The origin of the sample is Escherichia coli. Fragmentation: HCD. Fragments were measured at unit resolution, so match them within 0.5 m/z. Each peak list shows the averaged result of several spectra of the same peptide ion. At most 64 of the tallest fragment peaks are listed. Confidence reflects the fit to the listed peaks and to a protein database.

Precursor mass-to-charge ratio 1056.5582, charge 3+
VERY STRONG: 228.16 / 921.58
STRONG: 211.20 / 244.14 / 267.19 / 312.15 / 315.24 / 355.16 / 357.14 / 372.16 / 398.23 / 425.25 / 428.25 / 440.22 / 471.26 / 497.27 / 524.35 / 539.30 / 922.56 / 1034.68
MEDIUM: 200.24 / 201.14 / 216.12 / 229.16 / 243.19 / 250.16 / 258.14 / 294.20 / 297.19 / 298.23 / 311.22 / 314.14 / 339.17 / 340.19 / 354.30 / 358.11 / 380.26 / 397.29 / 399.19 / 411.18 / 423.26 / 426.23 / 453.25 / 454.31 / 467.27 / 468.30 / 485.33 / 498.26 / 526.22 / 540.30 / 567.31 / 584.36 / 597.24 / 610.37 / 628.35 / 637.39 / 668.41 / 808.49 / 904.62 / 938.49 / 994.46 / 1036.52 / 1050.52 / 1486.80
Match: VQENIEAVNTVLEEIDAHEIPTLL[+6.0201]VMNK [strong, 90%]
Modifications: a heavy SILAC label on L24
Molecular formula: C132[13C]6H229N35O47S
Calculated mass: 3166.6527 Da
Share of listed intensity explained: 34%
Protein: GTPase HflX (hflX, P25519)
Position in protein: 291-318
Species: Escherichia coli
Order taken from the database: V1-Q2, E6-I15, D16-E19, P21-L23, L24-K28
Matched peaks:
- a2, 200.24
- b2-NH3, 211.20
- b2, 228.16
- y2-H2O, 243.19
- y2-NH3, 244.14
- b3-H2O, 339.17
- b3, 357.14
- b4-H2O, 453.25
- b4, 471.26
- b5-NH3, 567.31
- b5, 584.36
- y5, 610.37
- y8, 921.58
- y8 M+1, 922.56
- y9, 1034.68
- y13, 1486.80